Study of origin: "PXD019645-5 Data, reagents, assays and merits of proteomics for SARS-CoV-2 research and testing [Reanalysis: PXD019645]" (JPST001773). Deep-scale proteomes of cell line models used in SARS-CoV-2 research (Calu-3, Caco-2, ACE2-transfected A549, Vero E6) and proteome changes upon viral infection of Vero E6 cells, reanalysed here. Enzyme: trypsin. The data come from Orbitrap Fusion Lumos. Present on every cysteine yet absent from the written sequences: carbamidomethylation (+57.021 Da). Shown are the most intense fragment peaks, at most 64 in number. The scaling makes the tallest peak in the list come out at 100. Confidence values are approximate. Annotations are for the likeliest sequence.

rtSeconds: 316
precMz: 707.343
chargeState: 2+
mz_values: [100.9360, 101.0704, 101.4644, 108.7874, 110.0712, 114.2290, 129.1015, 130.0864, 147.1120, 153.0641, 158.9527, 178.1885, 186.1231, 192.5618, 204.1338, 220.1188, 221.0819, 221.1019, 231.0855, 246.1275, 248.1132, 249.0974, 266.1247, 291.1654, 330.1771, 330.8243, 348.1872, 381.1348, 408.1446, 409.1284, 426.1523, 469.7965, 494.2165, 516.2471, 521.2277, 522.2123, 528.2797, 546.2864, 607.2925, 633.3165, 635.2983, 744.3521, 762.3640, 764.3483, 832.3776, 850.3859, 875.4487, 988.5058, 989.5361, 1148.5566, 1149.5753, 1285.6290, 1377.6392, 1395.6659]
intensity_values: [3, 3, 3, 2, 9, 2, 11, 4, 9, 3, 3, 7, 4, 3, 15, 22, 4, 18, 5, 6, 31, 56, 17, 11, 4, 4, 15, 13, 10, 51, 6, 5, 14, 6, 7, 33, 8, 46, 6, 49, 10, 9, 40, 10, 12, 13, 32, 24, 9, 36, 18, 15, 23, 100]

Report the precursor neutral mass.
Result 1412.671 Da; calc: (m/z − 1.00728) × 2.

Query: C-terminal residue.
It is lysine (K).

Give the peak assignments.
y(1) +K (147.1120); y(2) +G (204.1338); y(3) +S (291.1654); y(4) +G (348.1872); y(6) +PT (546.2864); y(7) +S (633.3165); y(8) +E (762.3640); y(9) +L (875.4487); y(11) +CL (1148.5566); y(12) +H (1285.6290); b(2) +QH (266.1247); b(3) +C (426.1523); y(1)-18 (129.1015); y(1)-17 (130.0864); y(2)-18 (186.1231); y(4)-18 (330.1771); y(6)-18 (528.2797); y(8)-18 (744.3521); b(2)-18 (248.1132); b(2)-17 (249.0974); b(3)-18 (408.1446); b(3)-17 (409.1284); b(4)-18 (521.2277); b(4)-17 (522.2123); b(5)-17 (635.2983); b(6)-17 (764.3483); b(7)-18 (850.3859); a(1) (101.0704); internal CLLE (516.2471); H immonium (110.0712)

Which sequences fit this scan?
QHCLLESPTGSGK 0.99

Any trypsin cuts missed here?
No.